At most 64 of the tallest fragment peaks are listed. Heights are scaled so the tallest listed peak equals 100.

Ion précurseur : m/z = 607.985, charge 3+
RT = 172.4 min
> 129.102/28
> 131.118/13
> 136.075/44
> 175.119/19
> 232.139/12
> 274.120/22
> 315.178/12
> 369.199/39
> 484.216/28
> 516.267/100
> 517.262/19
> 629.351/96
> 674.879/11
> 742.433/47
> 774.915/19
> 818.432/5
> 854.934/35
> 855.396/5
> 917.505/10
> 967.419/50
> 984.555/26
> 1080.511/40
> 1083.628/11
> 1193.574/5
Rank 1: IC[+57.0215]AEHQVELLLFHGR
Confidence: firm, 99%
Alternative assignments: none close
Precursor neutral mass: 1820.933 Da
Order not fixed by the main ion series: A3-E4, H5-Q6
Fragment matches:
- 175.119: y1
- 232.139: y2
- 369.199: y3
- 516.267: y4
- 629.351: y5
- 315.178: y5++
- 742.433: y6
- 984.555: y8
- 1083.628: y9
- 674.879: y11++
- 774.915: y13++
- 854.934: y14++
- 274.120: b2
- 967.419: b8
- 484.216: b8++
- 1080.511: b9

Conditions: The sample derives from Pseudomonas putida KT2440. Conditions of this sample: strain: PaW85 (KT2440 isogenic); material: whole cells; genotype: rluA deletion; medium: M9 glucose + casamino acids; time: mid-log phase. Enzymatic digestion was performed using trypsin. Acquisition instrument: LTQ Orbitrap XL.